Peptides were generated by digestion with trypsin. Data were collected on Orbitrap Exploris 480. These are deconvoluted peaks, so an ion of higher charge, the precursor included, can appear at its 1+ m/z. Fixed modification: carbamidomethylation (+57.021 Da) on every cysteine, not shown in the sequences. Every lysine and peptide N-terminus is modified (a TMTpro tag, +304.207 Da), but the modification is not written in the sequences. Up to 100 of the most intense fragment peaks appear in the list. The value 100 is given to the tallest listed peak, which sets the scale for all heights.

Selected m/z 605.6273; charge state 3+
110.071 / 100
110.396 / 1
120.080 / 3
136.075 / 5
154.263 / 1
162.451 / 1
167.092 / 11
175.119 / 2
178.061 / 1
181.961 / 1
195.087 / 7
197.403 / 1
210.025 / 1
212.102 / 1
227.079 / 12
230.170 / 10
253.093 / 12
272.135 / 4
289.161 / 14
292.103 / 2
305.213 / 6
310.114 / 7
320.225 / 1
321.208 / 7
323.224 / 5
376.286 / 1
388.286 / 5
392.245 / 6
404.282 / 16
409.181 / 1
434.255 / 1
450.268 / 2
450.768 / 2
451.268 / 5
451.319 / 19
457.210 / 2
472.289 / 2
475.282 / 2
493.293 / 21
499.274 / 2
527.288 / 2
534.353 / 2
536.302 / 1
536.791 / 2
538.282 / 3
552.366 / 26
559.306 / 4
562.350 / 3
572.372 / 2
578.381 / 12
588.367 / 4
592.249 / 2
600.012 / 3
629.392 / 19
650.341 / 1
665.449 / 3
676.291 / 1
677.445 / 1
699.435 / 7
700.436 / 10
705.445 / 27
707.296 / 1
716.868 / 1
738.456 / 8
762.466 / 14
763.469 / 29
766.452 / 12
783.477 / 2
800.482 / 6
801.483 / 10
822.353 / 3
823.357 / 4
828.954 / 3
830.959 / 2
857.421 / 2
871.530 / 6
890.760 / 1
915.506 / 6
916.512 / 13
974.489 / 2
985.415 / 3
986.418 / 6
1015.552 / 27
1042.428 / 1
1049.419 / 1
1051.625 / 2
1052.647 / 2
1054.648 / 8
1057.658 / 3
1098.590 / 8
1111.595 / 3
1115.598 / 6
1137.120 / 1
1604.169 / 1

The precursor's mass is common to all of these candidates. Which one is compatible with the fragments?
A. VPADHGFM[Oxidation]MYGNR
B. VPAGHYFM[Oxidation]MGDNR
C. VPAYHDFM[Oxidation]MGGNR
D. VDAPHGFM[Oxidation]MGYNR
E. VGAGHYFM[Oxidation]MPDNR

Best fit: B

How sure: 0.95
Identified fragments: {"y(1)+": 175.119, "y(2)+": 289.161, "y(5)+": 592.249, "y(8)+": 1049.419, "b(1)+": 404.282, "b(3)+": 572.372, "b(4)+": 629.392, "b(5)+": 766.452, "y(2)-NH3+": 272.135, "y(7)-CH4SO+": 822.353, "y(8)-CH4SO+": 985.415, "a(1)+": 376.286, "a(5)+": 738.456, "H immonium": 110.071, "F immonium": 120.080, "Y immonium": 136.075, "tag ion": 305.213}